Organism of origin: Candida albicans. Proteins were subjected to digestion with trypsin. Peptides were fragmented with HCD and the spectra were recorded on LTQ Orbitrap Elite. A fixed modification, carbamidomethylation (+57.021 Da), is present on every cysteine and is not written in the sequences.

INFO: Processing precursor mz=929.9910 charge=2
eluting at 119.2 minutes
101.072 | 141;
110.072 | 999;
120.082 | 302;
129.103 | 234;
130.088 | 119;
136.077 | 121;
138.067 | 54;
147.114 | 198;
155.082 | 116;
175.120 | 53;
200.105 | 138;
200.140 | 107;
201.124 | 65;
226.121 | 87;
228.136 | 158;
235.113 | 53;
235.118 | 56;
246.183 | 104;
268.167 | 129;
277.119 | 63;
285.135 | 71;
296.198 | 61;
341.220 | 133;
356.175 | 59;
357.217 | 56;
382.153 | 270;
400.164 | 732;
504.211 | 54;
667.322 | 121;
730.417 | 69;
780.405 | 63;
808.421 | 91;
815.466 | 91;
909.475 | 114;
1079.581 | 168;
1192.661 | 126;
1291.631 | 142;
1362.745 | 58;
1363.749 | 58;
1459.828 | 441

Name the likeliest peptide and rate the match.
DFHPGIIGLTGTFEQVK - near certain, 99%

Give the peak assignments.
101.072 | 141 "Imm-Q";
110.072 | 999 "Imm-H";
120.082 | 302 "Imm-F";
129.103 | 234 "y1-H2O";
130.088 | 119 "y1-NH3";
136.077 | 121 "none";
138.067 | 54 "none";
147.114 | 198 "y1";
155.082 | 116 "int PG";
175.120 | 53 "none";
200.105 | 138 "none";
200.140 | 107 "int QV-CO";
201.124 | 65 "none";
226.121 | 87 "none";
228.136 | 158 "int QV";
235.113 | 53 "a2";
235.118 | 56 "int HP";
246.183 | 104 "y2";
268.167 | 129 "int PGI";
277.119 | 63 "int FE";
285.135 | 71 "int FH";
296.198 | 61 "none";
341.220 | 133 "int GIIG";
356.175 | 59 "none";
357.217 | 56 "y3-NH3";
382.153 | 270 "b3-H2O";
400.164 | 732 "b3";
504.211 | 54 "none";
667.322 | 121 "b6";
730.417 | 69 "y14++";
780.405 | 63 "b7";
808.421 | 91 "y7";
815.466 | 91 "none";
909.475 | 114 "y8";
1079.581 | 168 "y10";
1192.661 | 126 "y11";
1291.631 | 142 "none";
1362.745 | 58 "none";
1363.749 | 58 "none";
1459.828 | 441 "y14"